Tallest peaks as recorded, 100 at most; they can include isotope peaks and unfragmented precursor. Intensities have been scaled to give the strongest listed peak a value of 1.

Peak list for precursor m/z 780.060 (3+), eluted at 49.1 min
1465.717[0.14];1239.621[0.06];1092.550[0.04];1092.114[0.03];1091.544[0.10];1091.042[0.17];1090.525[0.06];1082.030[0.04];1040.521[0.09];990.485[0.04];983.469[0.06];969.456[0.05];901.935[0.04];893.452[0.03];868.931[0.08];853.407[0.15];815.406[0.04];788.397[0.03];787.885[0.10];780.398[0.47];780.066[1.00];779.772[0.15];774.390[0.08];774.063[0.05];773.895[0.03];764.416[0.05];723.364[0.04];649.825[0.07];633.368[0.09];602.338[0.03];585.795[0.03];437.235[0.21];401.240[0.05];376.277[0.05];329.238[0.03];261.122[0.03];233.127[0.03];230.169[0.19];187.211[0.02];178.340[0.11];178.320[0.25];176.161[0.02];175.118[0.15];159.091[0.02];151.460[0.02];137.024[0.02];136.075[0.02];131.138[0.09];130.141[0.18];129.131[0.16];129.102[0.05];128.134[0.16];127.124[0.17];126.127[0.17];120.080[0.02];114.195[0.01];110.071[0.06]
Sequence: EK(tmt)DRDPEAQFEMPYVVR
Estimated confidence: 0.99
Modifications: a TMT 6/10/11-plex tag on K2
Molecular formula: C100[13C]4H161N26[15N]O32S
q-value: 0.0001
Order not fixed by the main ion series: E1-D3, R4-D5, P6-E7
What each peak is:
mz,ion
120.08,imm. F
126.13,reporter ion
127.12,reporter ion
128.13,reporter ion
129.13,reporter ion
130.14,reporter ion
131.14,reporter ion
136.08,imm. Y
175.12,y1
230.17,tag ion
233.13,int PY-CO
261.12,int PY
437.24,b5^2
585.80,b8^2
602.34,b3
633.37,y5
649.83,b9^2
723.36,b10^2
764.42,y6
774.06,precursor-H2O^3
780.07,precursor^3
780.40,precursor^3 M+1
787.89,b11^2
853.41,b12^2
868.93,y14^2
893.45,y7
901.94,b13^2
983.47,b14^2
1040.52,y8
1239.62,y10
1465.72,y12

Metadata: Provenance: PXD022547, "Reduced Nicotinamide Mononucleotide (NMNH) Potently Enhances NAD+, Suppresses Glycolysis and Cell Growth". The sample was prepared from Homo sapiens. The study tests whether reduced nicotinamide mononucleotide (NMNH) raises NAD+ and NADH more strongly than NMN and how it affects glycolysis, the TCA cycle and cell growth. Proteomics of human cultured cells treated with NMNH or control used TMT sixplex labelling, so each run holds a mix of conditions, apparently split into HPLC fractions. Cleaved with trypsin. Which instrument and fragmentation? Orbitrap Fusion Lumos and HCD.